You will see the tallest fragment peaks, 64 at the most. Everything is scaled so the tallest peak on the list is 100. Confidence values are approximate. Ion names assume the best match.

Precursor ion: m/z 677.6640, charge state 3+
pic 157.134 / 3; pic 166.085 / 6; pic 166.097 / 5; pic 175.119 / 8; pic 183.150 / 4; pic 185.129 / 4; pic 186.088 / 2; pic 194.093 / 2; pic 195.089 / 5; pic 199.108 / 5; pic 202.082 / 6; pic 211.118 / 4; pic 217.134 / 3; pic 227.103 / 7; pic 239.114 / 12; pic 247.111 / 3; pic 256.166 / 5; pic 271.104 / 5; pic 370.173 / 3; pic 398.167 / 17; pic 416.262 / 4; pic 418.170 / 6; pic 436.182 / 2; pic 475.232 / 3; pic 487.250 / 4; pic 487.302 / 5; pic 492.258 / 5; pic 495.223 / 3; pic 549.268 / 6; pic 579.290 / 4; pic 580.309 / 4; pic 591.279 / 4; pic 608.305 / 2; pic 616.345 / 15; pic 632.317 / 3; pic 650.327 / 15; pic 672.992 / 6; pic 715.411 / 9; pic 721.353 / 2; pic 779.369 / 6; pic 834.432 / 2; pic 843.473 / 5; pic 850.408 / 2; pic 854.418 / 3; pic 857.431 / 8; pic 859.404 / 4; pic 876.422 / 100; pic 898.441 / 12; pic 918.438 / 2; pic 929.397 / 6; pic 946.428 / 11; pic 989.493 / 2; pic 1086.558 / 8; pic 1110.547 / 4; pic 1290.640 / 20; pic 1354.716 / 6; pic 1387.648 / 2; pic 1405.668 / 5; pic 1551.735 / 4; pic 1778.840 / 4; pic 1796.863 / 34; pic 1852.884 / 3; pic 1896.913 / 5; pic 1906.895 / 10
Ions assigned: 175.119 = y1 +R; 416.262 = y4 +AVA; 487.302 = y5 +A; 616.345 = y6 +E; 715.411 = y7 +V; 843.473 = y8 +Q; 185.129 = b2 +AL; 256.166 = b3 +A; 721.353 = y14-H2O(2+); 157.134 = a2
Peptide candidates: {"ALAVGC(cam)DVSDAEQVEAAVAR": "probable, 90%"}
Elemental formula: C83H139N25O32S
Theoretical neutral mass: 2029.9739 Da
Precursor error: -1.8 ppm
Bonds covered: 8 of 19
Protein match: Short-chain reductase protein NovJ (novJ, A0ABY3ZBP2)
Taxon: Streptomyces rimosus
Order not shown by the fragments: A1-L2, V4-E12, A17-A19

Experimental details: Species of origin: Streptomyces rimosus subsp. rimosus. Sample details: material: cells. Cleaved with trypsin. MS used: Q Exactive HF. Peaks come from MaxQuant's processed lists, in which most multiply charged fragments are given as 1+.